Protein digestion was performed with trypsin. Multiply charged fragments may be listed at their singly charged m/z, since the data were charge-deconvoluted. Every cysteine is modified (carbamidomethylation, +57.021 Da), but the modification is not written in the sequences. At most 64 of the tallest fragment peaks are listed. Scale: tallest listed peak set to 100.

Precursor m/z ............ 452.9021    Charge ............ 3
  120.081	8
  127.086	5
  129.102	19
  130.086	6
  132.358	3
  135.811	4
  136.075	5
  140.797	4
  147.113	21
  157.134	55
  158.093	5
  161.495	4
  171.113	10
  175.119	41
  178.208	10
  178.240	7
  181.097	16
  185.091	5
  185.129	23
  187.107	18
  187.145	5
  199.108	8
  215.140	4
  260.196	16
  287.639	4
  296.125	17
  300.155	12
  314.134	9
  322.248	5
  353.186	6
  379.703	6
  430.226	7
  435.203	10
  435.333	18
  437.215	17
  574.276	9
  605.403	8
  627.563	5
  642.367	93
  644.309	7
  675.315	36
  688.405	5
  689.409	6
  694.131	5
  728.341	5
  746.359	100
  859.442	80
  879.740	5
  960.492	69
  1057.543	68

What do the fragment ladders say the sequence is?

The neutral mass is 1355.684 Da for the 3+ precursor at m/z 452.9021.

y series, reading in from the C-terminus, initial value water plus a proton (19.018):
y1 175.119: +156.101 = R
y3 437.215: +262.096 = a gap (could be D + F, or M + M, in either order)
y4 574.276: +137.061 = H
y5 675.315: +101.039 = T
y6 746.359: +71.044 = A
y7 859.442: +113.083 = L/I
y8 960.492: +101.050 = T
y9 1057.543: +97.051 = P
From the final y ion to the whole peptide (MH+): 299.15 = a gap (could be L/I + W, in either order)

b ladder from the N-terminus, baseline proton = 1.007:
b2 185.129: +184.122 = a gap (could be A + L/I, in either order)
b3 300.155: +115.026 = D

Combined: <gap 184.122>DPTLATH<gap 262.096>R. These steps give only the mass of each gap. L stands for leucine or isoleucine, which have the same mass.

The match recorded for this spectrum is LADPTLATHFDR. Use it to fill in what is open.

Gap 184.122 -> LA (184.121)
Gap 262.096 -> FD (262.095)
Peptide mass: 1355.683 Da (calculated).

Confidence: near certain, 99%
Identified fragments: 120.081: imm(F); 157.134: a2; 158.093: y1-NH3; 171.113: int PT-CO; 175.119: y1; 181.097: int PT-H2O; 185.129: b2; 187.145: int TL-CO; 199.108: int PT; 215.140: int TL; 287.639: y4²⁺; 296.125: int DPT-H2O; 300.155: b3; 314.134: int DPT; 353.186: y9³⁺; 430.226: y7²⁺; 437.215: y3; 574.276: y4; 675.315: y5; 728.341: y6-H2O; 746.359: y6; 859.442: y7; 960.492: y8; 1057.543: y9